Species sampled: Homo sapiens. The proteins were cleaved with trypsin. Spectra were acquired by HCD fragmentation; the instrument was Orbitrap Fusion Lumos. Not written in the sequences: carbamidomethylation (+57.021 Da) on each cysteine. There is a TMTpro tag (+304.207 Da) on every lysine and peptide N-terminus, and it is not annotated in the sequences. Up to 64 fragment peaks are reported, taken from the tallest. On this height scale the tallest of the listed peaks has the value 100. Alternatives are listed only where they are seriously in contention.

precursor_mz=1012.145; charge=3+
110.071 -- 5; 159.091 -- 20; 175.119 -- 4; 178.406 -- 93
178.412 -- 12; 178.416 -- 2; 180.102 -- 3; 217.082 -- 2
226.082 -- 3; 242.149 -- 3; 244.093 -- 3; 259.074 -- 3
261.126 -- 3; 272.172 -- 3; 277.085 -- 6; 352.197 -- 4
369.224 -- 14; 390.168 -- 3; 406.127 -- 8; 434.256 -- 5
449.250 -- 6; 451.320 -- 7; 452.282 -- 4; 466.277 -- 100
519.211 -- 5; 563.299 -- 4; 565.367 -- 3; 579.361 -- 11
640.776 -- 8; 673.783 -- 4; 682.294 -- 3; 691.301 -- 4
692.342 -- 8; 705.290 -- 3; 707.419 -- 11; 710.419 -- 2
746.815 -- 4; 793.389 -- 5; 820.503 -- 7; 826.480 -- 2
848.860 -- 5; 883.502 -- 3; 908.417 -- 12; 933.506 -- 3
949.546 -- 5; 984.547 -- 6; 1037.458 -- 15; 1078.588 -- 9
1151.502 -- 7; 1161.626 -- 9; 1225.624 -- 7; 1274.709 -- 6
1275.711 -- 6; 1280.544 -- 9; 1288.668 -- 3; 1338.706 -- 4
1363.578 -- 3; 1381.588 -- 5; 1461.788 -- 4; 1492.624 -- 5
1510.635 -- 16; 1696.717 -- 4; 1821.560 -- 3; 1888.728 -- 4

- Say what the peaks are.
  175.12 = y1 +R, 272.17 = y2 +P, 369.22 = y3 +P, 466.28 = y4 +P, 579.36 = y5 +L, 707.42 = y6 +Q, 820.50 = y7 +I, 949.55 = y8 +E, 1078.59 = y9 +E, 1225.62 = y10 +M(ox), 1338.71 = y11 +L, 434.26 = b1 +E, 563.30 = b2 +E, 692.34 = b3 +E, 793.39 = b4 +T, 908.42 = b5 +D, 1037.46 = b6 +E, 1151.50 = b7 +N, 1280.54 = b8 +E, 1381.59 = b9 +T, 1510.64 = b10 +E, 1696.72 = b11 +W, 352.20 = y3-NH3, 449.25 = y4-NH3, 1161.63 = y10-CH4SO, 1274.71 = y11-CH4SO, 1363.58 = b9-H2O, 1492.62 = b10-H2O, 217.08 = int(TD), 226.08 = int(EN-H2O), 242.15 = int(IQ), 244.09 = int(EN), 259.07 = int(M(ox)E-H2O), 261.13 = int(LM(ox)), 277.09 = int(M(ox)E), 390.17 = int(LM(ox)E), 406.13 = int(M(ox)EE), 519.21 = int(LM(ox)EE), 159.09 = immonium W, 1275.71 = y11-CH4SO isotope

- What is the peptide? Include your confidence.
  EEETDENETEWLM(ox)EEIQLPPPR, confident, 99%

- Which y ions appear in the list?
  y1, y2, y3, y4, y5, y6, y7, y8, y9, y10 and y11.

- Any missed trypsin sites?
  None were missed.